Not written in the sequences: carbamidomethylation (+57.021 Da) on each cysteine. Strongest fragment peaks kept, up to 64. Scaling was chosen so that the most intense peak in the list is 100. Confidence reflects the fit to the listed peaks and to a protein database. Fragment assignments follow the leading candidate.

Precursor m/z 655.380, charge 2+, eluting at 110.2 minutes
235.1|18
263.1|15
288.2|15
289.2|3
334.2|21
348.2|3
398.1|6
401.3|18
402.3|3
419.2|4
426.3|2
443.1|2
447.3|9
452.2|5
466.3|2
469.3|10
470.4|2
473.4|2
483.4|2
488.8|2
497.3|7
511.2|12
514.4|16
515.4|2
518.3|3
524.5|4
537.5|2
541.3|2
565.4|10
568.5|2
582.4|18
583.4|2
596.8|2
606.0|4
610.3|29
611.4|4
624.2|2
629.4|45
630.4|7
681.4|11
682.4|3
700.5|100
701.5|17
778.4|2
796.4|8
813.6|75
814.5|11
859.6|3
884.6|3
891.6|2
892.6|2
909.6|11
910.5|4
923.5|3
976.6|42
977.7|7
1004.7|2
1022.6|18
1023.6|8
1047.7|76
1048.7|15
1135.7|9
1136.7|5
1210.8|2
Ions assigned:
a2: 235.1
b2: 263.1
y2: 288.2
b3: 334.2
y3: 401.3
y3 isotope: 402.3
a4: 469.3
b4: 497.3
y4: 514.4
y4 isotope: 515.4
y9++: 524.5
a5: 582.4
y10++: 606.0
b5: 610.3
y5: 629.4
y5 isotope: 630.4
b6: 681.4
y6: 700.5
y6 isotope: 701.5
b7-H2O: 778.4
b7: 796.4
y7: 813.6
y7 isotope: 814.5
b8-H2O: 891.6
b8: 909.6
b8 isotope: 910.5
y8: 976.6
y8 isotope: 977.7
b9: 1022.6
b9 isotope: 1023.6
y9: 1047.7
y9 isotope: 1048.7
b10: 1135.7
b10 isotope: 1136.7
y10: 1210.8
Candidates, best first:
* VYAYLADLLLR [almost certain, 99%]
Modified residues: none | Theoretical neutral mass: 1308.7442 Da | Bond coverage: 10 of 10

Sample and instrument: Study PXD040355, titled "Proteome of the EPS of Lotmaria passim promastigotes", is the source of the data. Experimental condition: organism: Lotmaria passim; material: extracellular polymeric substances with extracellular vesicles from promastigotes; time: late-log phase; extract: 100,000 x g ultracentrifugation pellet, in-gel trypsin digest. The digesting enzyme was trypsin. The instrument in this experiment was LTQ Orbitrap Velos; ions were fragmented by CID. Fragments were measured at unit resolution, so match them within 0.5 m/z.